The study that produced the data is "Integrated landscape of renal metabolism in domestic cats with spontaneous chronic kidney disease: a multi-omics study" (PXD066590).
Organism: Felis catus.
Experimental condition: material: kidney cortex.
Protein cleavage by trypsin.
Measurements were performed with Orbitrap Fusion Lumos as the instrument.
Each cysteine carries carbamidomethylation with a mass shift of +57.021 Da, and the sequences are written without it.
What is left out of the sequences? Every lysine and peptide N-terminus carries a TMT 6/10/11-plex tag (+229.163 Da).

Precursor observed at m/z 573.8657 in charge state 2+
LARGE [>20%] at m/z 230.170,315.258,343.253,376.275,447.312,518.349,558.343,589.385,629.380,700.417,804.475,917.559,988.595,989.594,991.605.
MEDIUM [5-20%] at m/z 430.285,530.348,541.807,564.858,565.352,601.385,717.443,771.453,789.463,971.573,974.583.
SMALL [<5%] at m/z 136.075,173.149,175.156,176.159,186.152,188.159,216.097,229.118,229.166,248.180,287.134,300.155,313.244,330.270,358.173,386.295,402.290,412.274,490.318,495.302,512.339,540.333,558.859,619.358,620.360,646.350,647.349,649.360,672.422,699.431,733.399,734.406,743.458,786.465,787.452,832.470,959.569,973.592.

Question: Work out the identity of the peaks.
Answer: y1 +K 376.275 | y2 +A 447.312 | y3 +A 518.349 | y4 +A 589.385 | y5 +Q 717.443 | y6 +S 804.475 | b1 +I 343.253 | b2 +S 430.285 | b3 +Q 558.343 | b4 +A 629.380 | b5 +A 700.417 | b6 +A 771.453 | y6-H2O 786.465 | y6-NH3 787.452 | b2-H2O 412.274 | b3-H2O 540.333 | a1 315.258 | a2 402.290 | a3 530.348 | a4 601.385 | a5 672.422 | a6 743.458 | parent-H2O^2+ 564.858 | parent-NH3^2+ 565.352 | internal SQ 216.097 | internal SQA 287.134 | internal SQAA 358.173 | tag ion 230.170

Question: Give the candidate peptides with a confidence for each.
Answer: ISQAAAK
Assignment confidence: very high

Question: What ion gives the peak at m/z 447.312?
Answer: Identity of m/z 447.312: y2 - the last 2 residues (AK), charge 1+.

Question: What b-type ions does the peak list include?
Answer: b1, b2, b3, b4, b5 and b6.